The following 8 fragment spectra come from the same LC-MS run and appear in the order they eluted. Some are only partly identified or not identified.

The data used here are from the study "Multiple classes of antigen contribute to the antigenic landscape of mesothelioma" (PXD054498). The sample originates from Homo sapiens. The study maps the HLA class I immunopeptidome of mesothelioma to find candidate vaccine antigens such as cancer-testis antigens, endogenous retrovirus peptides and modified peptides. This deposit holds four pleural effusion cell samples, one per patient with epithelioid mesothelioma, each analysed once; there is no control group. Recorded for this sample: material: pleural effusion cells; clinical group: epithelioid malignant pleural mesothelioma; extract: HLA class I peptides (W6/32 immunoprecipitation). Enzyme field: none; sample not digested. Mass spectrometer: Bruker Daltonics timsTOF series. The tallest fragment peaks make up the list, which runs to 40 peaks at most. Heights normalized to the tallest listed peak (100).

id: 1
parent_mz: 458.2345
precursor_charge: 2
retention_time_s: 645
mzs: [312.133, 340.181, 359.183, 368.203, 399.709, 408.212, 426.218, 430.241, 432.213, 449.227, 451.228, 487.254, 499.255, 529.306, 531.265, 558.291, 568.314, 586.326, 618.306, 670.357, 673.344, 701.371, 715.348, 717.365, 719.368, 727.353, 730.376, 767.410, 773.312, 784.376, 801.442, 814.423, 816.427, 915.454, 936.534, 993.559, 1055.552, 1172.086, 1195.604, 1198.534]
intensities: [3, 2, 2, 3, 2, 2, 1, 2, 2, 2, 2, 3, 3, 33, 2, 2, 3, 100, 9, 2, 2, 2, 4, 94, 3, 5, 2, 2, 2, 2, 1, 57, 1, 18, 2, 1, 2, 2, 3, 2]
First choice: unknown

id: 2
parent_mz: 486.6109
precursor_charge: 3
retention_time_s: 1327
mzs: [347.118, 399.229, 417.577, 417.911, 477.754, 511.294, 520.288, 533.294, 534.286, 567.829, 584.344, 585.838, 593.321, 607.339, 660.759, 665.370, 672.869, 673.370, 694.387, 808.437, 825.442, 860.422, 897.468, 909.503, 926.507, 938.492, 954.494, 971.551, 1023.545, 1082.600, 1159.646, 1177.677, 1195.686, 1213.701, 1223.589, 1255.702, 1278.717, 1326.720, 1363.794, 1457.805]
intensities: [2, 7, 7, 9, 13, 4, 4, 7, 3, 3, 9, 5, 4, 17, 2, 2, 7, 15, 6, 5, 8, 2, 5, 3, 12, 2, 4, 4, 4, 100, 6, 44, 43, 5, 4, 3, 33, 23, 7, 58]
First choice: not identified

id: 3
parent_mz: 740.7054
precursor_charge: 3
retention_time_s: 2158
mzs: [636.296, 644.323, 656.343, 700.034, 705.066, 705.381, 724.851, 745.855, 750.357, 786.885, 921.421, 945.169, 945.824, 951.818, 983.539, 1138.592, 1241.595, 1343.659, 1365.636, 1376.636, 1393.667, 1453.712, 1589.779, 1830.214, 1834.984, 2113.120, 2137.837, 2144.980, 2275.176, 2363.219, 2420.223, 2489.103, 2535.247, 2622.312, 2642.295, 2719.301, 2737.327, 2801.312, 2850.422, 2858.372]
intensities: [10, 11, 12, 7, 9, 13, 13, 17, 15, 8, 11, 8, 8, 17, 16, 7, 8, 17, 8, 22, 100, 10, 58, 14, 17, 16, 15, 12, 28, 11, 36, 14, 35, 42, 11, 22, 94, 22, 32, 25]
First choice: no confident match

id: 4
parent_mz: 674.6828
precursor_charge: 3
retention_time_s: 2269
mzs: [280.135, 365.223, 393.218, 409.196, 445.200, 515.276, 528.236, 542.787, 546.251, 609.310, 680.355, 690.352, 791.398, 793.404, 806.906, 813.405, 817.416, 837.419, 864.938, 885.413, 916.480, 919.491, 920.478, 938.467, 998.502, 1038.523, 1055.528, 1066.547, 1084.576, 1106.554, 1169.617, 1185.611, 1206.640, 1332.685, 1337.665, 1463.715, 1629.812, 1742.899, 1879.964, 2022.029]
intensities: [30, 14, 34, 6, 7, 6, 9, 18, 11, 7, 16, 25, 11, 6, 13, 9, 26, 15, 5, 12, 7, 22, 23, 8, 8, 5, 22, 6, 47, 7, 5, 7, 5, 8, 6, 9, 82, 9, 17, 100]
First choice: no peptide assigned

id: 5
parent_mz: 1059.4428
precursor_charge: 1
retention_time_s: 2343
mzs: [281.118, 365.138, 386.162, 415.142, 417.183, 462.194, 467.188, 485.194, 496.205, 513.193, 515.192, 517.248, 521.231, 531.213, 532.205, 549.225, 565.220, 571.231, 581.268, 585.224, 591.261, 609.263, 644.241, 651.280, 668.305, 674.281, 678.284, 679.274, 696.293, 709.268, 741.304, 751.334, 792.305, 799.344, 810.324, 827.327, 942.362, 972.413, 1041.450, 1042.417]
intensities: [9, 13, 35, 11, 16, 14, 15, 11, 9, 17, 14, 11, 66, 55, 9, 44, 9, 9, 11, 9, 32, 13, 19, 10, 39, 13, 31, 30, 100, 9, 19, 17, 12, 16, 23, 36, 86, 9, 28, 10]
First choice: SPNSYFMDV
Chance of being right: 95%
Modifications: none; Elemental formula: C47H66N10O16S; Share of listed intensity explained: 71%
Marked peaks: y5 674.281, y8 972.413, b4 386.162, b5 549.225, b6 696.293, b7 827.327, b8 942.362, b5-H2O 531.213, b5-NH3 532.205, b6-H2O 678.284, b6-NH3 679.274, b7-NH3 810.324, a5 521.231, a6 668.305, a7 799.344, precursor-H2O 1041.450, precursor-NH3 1042.417, internal NSY 365.138, internal PNSY 462.194, internal PNSYF 609.263

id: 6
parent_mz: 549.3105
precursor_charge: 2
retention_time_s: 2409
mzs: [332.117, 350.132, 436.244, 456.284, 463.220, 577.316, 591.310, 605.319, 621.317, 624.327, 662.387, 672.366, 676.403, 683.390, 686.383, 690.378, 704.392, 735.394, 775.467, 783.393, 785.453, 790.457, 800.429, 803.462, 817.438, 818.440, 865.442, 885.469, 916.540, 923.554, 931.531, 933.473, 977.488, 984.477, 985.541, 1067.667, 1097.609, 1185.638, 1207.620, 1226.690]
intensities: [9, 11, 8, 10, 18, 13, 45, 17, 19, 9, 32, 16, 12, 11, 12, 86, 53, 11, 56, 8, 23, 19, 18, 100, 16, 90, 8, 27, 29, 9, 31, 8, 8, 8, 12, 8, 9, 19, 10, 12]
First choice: IVKDSFLLY
Chance of being right: 95%
Modifications: none; Elemental formula: C54H84N10O14; Share of listed intensity explained: 47%; Organism: Homo sapiens
Marked peaks: y7 885.469, b4 456.284, b6 690.378, b7 803.462, b8 916.540, y5-H2O 624.327, b6-H2O 672.366, b7-H2O 785.453, a6 662.387, a7 775.467, precursor 1097.609, internal DSF-H2O 332.117, internal DSF 350.132, internal DSFL 463.220

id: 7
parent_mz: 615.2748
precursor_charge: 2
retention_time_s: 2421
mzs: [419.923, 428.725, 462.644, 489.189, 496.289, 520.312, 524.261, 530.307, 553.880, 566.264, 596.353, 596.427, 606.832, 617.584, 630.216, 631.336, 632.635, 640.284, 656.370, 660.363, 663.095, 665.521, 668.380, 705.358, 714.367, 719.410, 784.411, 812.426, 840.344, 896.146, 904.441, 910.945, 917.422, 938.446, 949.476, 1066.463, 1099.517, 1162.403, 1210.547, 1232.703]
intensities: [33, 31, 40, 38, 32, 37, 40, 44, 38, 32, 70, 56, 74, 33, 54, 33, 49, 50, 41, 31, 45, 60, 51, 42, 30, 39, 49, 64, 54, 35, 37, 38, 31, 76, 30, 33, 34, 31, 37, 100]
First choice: not identified

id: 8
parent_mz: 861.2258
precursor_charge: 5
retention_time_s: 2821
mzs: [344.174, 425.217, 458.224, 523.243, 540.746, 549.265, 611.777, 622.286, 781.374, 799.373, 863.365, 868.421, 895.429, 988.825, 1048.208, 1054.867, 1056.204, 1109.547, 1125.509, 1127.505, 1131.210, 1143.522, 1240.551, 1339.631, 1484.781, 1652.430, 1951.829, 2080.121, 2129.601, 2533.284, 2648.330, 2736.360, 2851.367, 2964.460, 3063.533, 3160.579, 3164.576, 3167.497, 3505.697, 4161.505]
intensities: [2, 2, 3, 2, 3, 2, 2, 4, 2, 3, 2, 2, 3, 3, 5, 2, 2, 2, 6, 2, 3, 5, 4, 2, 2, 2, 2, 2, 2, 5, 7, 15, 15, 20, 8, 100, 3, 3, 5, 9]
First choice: no peptide assigned